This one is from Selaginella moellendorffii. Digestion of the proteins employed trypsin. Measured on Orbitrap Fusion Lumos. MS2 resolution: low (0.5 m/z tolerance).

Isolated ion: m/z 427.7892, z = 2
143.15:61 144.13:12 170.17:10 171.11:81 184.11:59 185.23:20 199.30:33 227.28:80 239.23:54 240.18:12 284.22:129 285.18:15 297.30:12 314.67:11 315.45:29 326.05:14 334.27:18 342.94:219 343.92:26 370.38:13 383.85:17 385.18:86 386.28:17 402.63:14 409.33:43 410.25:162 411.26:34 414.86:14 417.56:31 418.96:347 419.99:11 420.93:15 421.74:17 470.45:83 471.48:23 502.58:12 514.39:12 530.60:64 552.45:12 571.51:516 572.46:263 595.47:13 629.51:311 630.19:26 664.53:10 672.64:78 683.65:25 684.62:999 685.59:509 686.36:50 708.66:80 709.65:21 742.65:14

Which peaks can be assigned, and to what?
ion	m/z
a2	143.15
b2	171.11
b3	284.22
y6²⁺	342.94
b4	385.18
b4+i	386.28
parent-H2O²⁺	418.96
y4	470.45
y4+i	471.48
y5	571.51
y6	684.62
y6+i	685.59
b7	708.66
b7+i	709.65

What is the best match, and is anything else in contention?
GLITPILK
Assignment confidence: 0.99